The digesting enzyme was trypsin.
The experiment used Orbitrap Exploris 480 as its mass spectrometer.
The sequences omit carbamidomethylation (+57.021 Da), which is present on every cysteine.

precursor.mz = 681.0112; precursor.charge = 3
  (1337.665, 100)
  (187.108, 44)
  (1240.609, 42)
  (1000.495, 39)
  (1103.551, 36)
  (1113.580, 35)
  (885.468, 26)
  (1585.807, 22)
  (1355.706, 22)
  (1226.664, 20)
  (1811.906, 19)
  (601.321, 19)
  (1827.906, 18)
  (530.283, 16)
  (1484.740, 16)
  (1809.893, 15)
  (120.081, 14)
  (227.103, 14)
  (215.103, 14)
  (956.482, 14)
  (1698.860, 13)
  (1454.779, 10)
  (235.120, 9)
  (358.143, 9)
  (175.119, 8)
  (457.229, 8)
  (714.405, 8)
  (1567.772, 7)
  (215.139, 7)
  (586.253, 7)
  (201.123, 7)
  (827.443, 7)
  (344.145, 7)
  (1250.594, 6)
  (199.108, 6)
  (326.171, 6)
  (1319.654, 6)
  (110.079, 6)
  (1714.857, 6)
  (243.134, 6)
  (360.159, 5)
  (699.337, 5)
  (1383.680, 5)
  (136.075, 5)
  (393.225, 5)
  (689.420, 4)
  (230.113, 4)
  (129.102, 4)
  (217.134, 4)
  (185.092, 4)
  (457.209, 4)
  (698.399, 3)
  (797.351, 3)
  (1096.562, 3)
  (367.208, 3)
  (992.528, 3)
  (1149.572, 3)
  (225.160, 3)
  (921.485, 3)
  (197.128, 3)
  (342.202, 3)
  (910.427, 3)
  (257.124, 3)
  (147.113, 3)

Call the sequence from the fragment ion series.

The precursor at m/z 681.0112 with charge 3+ has a neutral mass of 2040.012 Da.

Reading the y ions from the C-terminus, with water plus a proton (19.018) as the start:
y1 175.119: +156.101 = R
y3 393.225: +218.106 = a gap that may be A + F (this step gives no order)
y4 530.283: +137.058 = H
y5 601.321: +71.038 = A
y6 714.405: +113.084 = L/I
y8 885.468: +171.063 = a gap that may be G + N (this step gives no order)
y9 1000.495: +115.027 = D
y10 1113.580: +113.085 = L/I
y11 1226.664: +113.084 = L/I
y12 1355.706: +129.042 = E
y13 1454.779: +99.073 = V
y14 1585.807: +131.028 = M
y15 1714.857: +129.050 = E
y16 1811.906: +97.049 = P
How far from the last y ion to MH+? 229.11 = a gap that may be Q + T (this step gives no order)

These steps get as far as [229.11 Da]PEMVELLD[171.063 Da]LAH[218.106 Da]R, leaving the gaps open. L stands for leucine or isoleucine, which have the same mass.

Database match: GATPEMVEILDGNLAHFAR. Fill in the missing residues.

229.11 Da is GAT, whose residues add up to 229.106.
171.063 Da is GN, whose residues add up to 171.064.
218.106 Da is FA, whose residues add up to 218.106.
Its calculated mass is 2040.010 Da, and the precursor gives 2040.012.

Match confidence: 0.99
Peak assignments: [(120.081, "imm. F"), (175.119, "y1"), (230.113, "b3"), (342.202, "internal VEI"), (358.143, "internal PEM"), (360.159, "internal EMV"), (393.225, "y3"), (457.209, "internal PEMV"), (530.283, "y4"), (586.253, "internal PEMVE"), (601.321, "y5"), (699.337, "internal PEMVEI"), (714.405, "y6"), (797.351, "b8-H2O"), (885.468, "y8"), (910.427, "b9-H2O"), (1000.495, "y9"), (1096.562, "y10-NH3"), (1113.580, "y10"), (1226.664, "y11"), (1355.706, "y12"), (1454.779, "y13"), (1585.807, "y14"), (1714.857, "y15"), (1811.906, "y16")]